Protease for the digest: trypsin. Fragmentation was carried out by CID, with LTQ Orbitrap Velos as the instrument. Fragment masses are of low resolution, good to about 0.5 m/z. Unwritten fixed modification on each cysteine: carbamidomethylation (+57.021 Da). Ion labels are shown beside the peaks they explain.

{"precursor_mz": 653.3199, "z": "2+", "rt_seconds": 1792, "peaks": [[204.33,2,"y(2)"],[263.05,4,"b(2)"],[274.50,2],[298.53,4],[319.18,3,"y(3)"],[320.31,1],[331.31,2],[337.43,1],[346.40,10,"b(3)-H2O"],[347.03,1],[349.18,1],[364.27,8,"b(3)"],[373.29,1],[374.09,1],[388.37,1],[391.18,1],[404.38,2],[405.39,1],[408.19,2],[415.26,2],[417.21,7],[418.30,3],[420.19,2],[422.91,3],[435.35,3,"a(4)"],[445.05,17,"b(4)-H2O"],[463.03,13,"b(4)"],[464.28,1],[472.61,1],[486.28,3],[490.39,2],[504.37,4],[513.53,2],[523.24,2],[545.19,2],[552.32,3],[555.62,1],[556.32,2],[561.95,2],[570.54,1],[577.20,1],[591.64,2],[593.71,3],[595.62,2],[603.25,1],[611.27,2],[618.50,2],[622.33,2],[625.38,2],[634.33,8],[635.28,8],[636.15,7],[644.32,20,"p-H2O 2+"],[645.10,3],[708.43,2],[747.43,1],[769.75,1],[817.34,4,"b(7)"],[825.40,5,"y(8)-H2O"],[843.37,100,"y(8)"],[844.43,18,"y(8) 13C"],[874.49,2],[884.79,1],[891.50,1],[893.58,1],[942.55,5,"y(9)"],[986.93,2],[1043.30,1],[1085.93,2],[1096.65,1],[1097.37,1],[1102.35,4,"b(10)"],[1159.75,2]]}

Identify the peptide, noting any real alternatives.
FDTVPQEGLDGK
Estimated probability: 99%